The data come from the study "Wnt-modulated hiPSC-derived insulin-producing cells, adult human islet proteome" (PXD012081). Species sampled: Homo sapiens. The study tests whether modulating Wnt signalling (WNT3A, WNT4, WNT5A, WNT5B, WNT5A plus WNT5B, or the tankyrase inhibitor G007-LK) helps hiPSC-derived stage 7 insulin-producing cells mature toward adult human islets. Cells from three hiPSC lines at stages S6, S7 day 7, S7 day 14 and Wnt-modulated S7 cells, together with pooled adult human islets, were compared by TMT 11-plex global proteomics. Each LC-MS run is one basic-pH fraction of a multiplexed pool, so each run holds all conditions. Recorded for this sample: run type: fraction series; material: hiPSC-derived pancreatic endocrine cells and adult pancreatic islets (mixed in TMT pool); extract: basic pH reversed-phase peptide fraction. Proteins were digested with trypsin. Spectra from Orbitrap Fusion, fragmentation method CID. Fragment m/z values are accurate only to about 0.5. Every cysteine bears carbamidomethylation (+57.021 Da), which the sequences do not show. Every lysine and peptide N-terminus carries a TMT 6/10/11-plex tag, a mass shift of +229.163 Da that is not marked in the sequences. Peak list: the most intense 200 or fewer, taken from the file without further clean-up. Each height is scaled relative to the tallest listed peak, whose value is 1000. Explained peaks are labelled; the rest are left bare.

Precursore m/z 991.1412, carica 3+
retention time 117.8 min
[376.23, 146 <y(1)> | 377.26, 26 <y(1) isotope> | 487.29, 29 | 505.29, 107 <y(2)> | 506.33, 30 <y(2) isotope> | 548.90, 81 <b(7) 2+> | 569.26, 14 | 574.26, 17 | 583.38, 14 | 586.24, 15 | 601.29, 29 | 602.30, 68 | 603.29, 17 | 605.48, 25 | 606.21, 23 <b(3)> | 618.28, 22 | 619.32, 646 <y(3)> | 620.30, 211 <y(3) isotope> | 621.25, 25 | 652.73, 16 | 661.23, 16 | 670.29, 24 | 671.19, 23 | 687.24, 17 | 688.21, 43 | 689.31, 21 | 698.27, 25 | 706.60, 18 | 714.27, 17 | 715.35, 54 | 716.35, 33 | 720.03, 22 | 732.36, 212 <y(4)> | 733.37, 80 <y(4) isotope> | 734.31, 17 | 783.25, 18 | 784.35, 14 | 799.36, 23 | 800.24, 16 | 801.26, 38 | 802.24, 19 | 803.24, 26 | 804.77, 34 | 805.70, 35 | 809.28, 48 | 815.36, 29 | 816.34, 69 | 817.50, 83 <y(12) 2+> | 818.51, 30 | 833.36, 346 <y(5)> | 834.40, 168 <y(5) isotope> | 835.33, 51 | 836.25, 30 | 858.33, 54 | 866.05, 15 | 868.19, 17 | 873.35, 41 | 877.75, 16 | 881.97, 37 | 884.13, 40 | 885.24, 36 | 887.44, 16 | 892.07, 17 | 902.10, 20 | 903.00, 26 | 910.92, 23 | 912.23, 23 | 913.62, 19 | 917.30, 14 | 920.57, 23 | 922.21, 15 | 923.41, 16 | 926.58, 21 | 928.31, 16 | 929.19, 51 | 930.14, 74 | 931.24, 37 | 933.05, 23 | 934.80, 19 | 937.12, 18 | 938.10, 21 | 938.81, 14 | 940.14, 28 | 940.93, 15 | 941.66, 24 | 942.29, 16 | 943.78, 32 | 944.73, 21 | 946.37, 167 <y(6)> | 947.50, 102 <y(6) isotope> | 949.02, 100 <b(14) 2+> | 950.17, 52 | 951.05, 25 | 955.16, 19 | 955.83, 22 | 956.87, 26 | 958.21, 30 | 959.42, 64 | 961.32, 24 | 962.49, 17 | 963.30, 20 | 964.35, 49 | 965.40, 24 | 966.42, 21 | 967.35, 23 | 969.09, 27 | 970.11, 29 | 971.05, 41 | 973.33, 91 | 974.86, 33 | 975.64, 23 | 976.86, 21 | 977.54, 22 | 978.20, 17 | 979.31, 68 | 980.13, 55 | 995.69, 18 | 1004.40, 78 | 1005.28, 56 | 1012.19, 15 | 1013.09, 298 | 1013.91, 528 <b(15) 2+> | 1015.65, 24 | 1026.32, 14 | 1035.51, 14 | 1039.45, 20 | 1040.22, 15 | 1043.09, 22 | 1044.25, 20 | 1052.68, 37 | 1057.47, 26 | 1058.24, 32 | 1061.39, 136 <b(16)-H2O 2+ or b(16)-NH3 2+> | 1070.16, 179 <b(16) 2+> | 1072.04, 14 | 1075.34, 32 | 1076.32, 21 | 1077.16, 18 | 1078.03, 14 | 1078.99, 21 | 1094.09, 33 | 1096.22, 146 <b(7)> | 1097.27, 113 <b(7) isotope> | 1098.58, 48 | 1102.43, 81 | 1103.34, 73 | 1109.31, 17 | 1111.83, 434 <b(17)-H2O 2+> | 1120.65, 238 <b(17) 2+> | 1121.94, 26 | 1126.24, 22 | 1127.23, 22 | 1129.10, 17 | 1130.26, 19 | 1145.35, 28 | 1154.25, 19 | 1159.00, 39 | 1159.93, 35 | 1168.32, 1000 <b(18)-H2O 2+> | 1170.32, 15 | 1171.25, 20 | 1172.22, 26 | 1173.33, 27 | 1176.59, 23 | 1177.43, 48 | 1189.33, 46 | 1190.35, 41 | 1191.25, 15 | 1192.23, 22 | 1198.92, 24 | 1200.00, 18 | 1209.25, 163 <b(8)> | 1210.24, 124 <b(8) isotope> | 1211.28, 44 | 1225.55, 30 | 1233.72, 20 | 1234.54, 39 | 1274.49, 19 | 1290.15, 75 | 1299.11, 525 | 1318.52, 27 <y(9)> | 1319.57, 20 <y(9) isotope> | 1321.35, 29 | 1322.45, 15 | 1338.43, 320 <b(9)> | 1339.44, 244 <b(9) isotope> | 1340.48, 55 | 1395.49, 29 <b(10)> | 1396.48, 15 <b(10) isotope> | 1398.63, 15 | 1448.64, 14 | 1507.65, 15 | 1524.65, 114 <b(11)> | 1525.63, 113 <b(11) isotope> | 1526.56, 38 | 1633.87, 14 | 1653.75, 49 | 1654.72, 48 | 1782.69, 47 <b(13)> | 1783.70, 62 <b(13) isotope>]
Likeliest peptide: DNM[Oxidation]NDNFLEGEEENELTLNEK (prob. 90%)
Chemical formula: C118[13C]8H197N29[15N]2O49S | Theoretical neutral mass: 2970.3806 Da | Mass error: +7.1 ppm | Intensity explained: 54% | Backbone bonds with an ion: 15 of 20 | Species: Homo sapiens | Measured neutral mass: 2970.402 Da | Order taken from the database: D1-M3, N4-F7